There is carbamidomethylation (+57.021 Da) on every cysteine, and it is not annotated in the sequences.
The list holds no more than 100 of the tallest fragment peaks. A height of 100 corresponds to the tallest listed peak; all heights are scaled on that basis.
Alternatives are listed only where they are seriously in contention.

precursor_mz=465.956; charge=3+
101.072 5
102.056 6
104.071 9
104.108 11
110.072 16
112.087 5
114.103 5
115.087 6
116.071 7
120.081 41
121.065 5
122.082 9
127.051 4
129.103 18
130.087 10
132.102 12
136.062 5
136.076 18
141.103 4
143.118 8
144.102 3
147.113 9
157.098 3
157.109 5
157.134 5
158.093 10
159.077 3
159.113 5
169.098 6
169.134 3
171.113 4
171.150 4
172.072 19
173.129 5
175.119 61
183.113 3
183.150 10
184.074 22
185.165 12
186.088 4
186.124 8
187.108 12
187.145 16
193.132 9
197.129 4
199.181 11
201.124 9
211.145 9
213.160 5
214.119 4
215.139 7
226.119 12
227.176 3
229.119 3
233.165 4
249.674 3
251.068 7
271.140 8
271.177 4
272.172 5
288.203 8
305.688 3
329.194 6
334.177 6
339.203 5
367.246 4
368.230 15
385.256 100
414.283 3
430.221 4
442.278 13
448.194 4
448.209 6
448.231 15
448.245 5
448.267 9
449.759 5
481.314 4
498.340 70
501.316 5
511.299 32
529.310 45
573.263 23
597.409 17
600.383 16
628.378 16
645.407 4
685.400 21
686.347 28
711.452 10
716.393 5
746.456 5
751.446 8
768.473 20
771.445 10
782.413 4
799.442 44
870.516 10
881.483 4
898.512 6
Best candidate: RATLSVGNVLPLR
Probability: 99%
Theoretical neutral mass: 1394.8358 Da; Bond coverage: 10 of 12; Species: Triticum aestivum; Precursor neutral mass: 1394.846 Da; Order not fixed by the main ion series: R1-T3
Peak assignments:
112.087  imm(R-NH3)
129.103  int(VG-CO)
157.098  int(VG)
157.109  y(1)-H2O+
158.093  y(1)-NH3+
159.113  int(SV-CO)
169.098  int(SV-H2O)
172.072  int(GN)
173.129  int(LS-CO)
175.119  y(1)+
183.113  int(LS-H2O)
183.150  int(LP-CO)
185.165  int(VL-CO)
186.124  int(NV-CO)
187.108  int(SV)
187.145  int(TL-CO)
193.132  y(3)++
197.129  int(TL-H2O)
201.124  int(LS)
211.145  int(LP)
213.160  int(VL)
214.119  int(NV)
215.139  int(TL)
249.674  y(4)++
271.140  int(VGN)
271.177  y(2)-NH3+
288.203  y(2)+
305.688  b(6)-H2O++
329.194  b(3)+
367.246  y(3)-H2O+
368.230  y(3)-NH3+
385.256  y(3)+
414.283  a(4)+
442.278  b(4)+
449.759  b(9)++
481.314  y(4)-NH3+
498.340  y(4)+
501.316  a(5)+
511.299  b(5)-H2O+
529.310  b(5)+
597.409  y(5)+
600.383  a(6)+
628.378  b(6)+
685.400  b(7)+
711.452  y(6)+
751.446  y(7)-NH3+
768.473  y(7)+
771.445  a(8)+
782.413  b(8)-NH3+
799.442  b(8)+
870.516  a(9)+
881.483  b(9)-NH3+
898.512  b(9)+

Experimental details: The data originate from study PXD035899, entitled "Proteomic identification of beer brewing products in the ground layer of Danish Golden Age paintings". Experimental condition: material: painting ground layer (canvas). The digestion used trypsin. Instrument: Q Exactive HF, HCD.